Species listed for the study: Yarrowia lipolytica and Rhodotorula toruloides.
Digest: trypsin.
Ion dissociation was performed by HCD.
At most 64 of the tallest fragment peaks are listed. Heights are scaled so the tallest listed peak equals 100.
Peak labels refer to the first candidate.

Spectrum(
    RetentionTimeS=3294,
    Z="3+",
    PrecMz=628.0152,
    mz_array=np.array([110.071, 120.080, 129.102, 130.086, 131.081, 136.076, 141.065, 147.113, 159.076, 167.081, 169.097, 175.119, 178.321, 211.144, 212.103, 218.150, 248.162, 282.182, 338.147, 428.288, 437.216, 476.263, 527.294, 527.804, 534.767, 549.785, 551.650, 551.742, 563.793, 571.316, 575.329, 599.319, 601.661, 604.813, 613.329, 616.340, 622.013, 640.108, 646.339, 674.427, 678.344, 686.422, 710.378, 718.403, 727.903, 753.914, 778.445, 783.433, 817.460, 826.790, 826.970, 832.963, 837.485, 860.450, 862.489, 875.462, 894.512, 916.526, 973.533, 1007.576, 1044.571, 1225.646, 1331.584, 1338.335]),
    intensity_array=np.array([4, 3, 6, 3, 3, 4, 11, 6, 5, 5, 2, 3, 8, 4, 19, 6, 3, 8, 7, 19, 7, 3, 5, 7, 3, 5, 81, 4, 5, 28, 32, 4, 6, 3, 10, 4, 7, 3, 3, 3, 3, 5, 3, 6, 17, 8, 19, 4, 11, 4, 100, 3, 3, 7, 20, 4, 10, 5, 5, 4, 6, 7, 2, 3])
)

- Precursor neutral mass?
  Computed: 1881.024 Da. Method: (m/z − 1.00728) × 3.

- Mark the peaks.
  147.11 [y1 +K], 218.15 [y2 +A], 428.29 [y4 +PL], 674.43 [y6 +FV], 837.49 [y7 +Y], 894.51 [y8 +G], 1007.58 [y9 +L], 727.90 [y13^2], 778.45 [y14^2 +T], 826.97 [y15^2 +P], 551.65 [y15^3], 862.49 [y16^2 +A], 575.33 [y16^3], 159.08 [b2 +GT], 875.46 [b9], 604.81 [b12^2 +LGY], 678.34 [b13^2 +F], 832.96 [b16^2 +VPL], 129.10 [y1-H2O], 130.09 [y1-NH3], 141.07 [b2-H2O], 212.10 [b3-H2O], 131.08 [a2], 622.01 [p-H2O^3], 169.10 [internal-AP], 211.14 [internal-PL], 282.18 [internal-PLA], 646.34 [internal-PTGRPH], 110.07 [H immonium], 120.08 [F immonium], 136.08 [Y immonium]

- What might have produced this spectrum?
  GTAPTGRPHLGYFVPLAK
Probability correct: 99%